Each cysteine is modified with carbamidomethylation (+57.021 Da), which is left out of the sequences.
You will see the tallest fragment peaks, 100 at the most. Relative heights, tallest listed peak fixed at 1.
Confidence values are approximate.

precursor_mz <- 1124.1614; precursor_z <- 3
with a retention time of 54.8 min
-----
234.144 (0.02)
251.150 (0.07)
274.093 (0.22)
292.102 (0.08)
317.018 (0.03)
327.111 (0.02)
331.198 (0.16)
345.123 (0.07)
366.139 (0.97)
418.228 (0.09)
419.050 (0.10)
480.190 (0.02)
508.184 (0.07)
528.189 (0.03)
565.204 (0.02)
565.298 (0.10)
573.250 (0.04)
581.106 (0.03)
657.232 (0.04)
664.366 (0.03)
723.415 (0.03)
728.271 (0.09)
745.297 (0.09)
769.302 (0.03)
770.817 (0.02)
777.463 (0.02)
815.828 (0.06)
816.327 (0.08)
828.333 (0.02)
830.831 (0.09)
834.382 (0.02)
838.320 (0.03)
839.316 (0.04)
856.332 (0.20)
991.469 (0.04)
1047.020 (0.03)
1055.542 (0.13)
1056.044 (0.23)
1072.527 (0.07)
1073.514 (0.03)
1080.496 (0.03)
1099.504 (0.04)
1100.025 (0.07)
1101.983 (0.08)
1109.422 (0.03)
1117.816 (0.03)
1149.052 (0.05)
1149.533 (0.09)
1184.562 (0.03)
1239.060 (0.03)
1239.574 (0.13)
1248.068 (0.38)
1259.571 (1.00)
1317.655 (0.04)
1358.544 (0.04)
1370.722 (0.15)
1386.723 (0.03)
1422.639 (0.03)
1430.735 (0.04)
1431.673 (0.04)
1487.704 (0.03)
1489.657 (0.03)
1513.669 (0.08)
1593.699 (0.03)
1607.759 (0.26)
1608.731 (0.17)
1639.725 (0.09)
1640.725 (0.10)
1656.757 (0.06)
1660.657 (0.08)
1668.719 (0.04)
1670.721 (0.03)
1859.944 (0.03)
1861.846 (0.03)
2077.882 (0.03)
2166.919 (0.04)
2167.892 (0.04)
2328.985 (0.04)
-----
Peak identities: y2+ (234.14); b3-H2O+ (327.11); y3+ (331.20); b3+ (345.12); y4+ (418.23); a4+ (480.19); b4+ (508.18); b5+ (565.20); y5+ (565.30); y6+ (664.37); b6+ (728.27); y7+ (777.46); b13++ (828.33); b7-H2O+ (838.32); b7-NH3+ (839.32); b7+ (856.33); y17++ (991.47); y19++ (1099.50); y20++ (1149.05); y12+ (1386.72); y25++ (1513.67); y26++ (1593.70)
Putative IDs: {"SPCYGYQW[Dioxidation]VSEEHEEAHHTAYLVFSPSK": "90%"}
PTMs: dioxidation on W8 | Molecular formula: C151H208N38O49S | Theoretical neutral mass: 3369.4673 Da | Cleavages seen: 17 of 27 | Protein's organism: Homo sapiens | Observed mass: 3369.462 Da | Residues the ladder does not order: S1-P2, S10-E11, E12-H13, E14-A16, H17-Y21, S27-K28

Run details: The sample originates from Homo sapiens. Conditions of this sample: material: depleted plasma; treatment: adalimumab; clinical group: axial spondyloarthritis, non-responder. The proteins were cleaved with trypsin. Instrument = Q Exactive HF.